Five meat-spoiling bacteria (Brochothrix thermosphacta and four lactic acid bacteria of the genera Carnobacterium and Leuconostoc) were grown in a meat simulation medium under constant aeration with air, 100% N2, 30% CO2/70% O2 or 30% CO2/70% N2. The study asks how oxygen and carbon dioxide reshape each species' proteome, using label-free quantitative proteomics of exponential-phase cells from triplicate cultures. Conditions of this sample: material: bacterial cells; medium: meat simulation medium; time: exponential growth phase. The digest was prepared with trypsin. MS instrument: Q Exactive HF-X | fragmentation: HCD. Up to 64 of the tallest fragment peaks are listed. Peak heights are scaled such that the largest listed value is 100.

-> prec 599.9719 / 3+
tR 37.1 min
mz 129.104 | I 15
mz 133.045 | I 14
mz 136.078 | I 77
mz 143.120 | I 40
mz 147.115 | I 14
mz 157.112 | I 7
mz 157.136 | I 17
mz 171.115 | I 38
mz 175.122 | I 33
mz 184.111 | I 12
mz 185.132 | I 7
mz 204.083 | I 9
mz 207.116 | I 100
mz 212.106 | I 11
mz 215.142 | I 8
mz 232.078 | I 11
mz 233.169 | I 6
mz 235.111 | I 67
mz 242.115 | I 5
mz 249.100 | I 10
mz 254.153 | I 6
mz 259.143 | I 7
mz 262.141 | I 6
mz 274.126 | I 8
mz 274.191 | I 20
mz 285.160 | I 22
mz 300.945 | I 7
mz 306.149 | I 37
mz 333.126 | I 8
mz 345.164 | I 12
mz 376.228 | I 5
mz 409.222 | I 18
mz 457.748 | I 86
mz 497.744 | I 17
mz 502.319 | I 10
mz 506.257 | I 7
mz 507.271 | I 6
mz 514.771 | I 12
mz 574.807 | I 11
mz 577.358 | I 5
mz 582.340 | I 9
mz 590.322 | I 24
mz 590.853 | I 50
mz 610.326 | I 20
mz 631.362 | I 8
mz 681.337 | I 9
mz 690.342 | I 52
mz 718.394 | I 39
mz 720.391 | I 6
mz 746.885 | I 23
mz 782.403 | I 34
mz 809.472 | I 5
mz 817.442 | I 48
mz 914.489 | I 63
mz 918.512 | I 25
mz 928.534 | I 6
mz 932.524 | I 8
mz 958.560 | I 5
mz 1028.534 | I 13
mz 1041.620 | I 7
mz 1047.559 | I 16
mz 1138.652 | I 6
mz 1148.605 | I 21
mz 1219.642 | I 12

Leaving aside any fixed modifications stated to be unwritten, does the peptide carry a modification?
Yes, it bears carbamidomethylation on C5.

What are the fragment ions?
[(175.122, "y1"), (502.319, "y4"), (631.362, "y5"), (718.394, "y6"), (918.512, "y8"), (1047.559, "y9"), (1148.605, "y10"), (574.807, "y10++"), (1219.642, "y11"), (610.326, "y11++"), (690.342, "y12++"), (746.885, "y13++"), (782.403, "y14++"), (235.111, "b2"), (306.149, "b3"), (157.112, "y1-H2O"), (681.337, "y12-H2O++"), (207.116, "a2"), (157.136, "int(AL-CO)"), (185.132, "int(AL)"), (204.083, "int(C[+57.0215]A-CO)"), (232.078, "int(C[+57.0215]A)"), (274.126, "int(LC[+57.0215])"), (333.126, "int(C[+57.0215]AT)"), (345.164, "int(ALC[+57.0215])"), (133.045, "Imm-C(cam)"), (136.078, "Imm-Y")]

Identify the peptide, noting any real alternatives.
AYALC[+57.0215]ATETVSEAQKR (very strong, 99%)